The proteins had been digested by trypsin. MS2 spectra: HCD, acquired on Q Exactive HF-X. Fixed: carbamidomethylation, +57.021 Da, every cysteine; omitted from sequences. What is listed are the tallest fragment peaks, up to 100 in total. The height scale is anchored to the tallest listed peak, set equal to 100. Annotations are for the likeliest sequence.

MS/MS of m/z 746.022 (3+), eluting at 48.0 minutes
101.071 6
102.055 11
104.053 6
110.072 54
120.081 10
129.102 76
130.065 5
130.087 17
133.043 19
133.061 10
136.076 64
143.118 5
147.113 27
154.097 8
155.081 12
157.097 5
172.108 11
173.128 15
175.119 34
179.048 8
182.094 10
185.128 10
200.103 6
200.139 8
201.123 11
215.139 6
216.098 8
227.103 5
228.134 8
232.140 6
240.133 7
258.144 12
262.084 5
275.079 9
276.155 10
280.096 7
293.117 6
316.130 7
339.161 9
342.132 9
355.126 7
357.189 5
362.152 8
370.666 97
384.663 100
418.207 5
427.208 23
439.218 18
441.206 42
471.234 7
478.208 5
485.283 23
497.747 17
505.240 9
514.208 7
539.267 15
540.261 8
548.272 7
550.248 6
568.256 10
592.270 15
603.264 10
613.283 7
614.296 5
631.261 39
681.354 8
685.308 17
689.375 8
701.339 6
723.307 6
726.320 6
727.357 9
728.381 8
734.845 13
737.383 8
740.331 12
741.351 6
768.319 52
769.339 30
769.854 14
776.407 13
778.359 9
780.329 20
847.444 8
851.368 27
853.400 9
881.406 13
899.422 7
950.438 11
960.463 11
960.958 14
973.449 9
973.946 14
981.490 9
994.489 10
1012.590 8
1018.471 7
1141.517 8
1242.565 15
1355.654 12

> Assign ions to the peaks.
y1 +K 147.113
y2 +E 276.155
y3 +Y 439.218
y4 +E 568.256
y8 981.490
y9 +C 1141.517
y10 +T 1242.565
y11 +L 1355.654
b3 +RAE 357.189
b4 +N 471.234
b5 +C 631.261
b6 +H 768.319
b6++ 384.663
b7 +I 881.406
b7++ 441.206
b8 +L 994.489
b8++ 497.747
b9++ +T 548.272
b11++ +CN 685.308
b12++ +V 734.845
b13++ +S 778.359
b15++ +LE 899.422
y1-H2O 129.102
y1-NH3 130.087
y2-H2O 258.144
y4-H2O 550.248
b9-H2O++ 539.267
a5 603.264
SL-CO internal 173.128
SL internal 201.123
LT internal 215.139
TC internal 262.084
NC internal 275.079
imm E 102.055
imm H 110.072
imm C(cam) 133.043
imm Y 136.076

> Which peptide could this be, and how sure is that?
RAENCHILTCNVSLEYEK
How sure: 99%
Runners-up: none found

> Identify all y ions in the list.
y1, y2, y3, y4, y8, y9, y10 and y11.

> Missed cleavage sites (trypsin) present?
1 in total, after R1.